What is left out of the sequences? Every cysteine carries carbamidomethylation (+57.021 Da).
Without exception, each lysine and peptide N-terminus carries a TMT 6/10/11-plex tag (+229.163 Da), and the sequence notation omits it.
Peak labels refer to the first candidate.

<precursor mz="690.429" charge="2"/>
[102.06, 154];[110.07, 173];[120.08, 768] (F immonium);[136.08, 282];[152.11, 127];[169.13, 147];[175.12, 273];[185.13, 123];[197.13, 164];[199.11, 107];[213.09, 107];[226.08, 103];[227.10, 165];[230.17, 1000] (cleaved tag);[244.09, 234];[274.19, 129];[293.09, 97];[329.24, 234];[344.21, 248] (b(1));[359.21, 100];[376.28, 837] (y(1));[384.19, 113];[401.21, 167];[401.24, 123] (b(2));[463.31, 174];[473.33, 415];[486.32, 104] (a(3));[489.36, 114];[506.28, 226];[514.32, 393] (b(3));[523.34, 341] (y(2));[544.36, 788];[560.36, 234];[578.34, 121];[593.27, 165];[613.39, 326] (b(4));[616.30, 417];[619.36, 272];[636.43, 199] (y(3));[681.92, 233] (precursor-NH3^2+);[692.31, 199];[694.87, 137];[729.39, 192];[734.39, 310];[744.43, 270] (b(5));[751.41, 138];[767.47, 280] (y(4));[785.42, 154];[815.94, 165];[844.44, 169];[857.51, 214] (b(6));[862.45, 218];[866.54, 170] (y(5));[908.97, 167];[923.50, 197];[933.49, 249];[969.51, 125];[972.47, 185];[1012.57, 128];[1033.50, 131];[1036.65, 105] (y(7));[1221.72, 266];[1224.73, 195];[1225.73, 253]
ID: NGLVMIFK - 0.99
Modifications: only the fixed ones; Elemental formula: C59[13C]8H112N12[15N]2O14S; Calculated mass: 1378.8412 Da; Explained intensity: 37%; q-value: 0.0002; Protein match: Large ribosomal subunit protein uL3 (rplC, A0A6P1ZDV1); Order taken from the database: none
Likely interfering peptide: EDAM(+15.99)ILDIPTFDSK, 3+, precursor 690.37. Ions: y(2) = 463.31, y(3) = 578.34, b(4) = 692.31, y(6) = 923.50, b(7) = 1033.50

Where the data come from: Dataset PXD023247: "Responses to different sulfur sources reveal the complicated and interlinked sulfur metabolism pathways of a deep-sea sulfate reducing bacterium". The biological material was derived from Oceanidesulfovibrio marinus. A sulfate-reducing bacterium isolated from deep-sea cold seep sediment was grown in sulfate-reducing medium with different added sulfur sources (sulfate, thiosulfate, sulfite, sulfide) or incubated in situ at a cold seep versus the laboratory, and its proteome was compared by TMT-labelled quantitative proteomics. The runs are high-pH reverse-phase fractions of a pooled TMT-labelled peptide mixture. Experimental condition: run type: fraction series; strain: CS1; material: cells. Proteins were proteolysed with trypsin. Which instrument and fragmentation? Q Exactive Plus and HCD.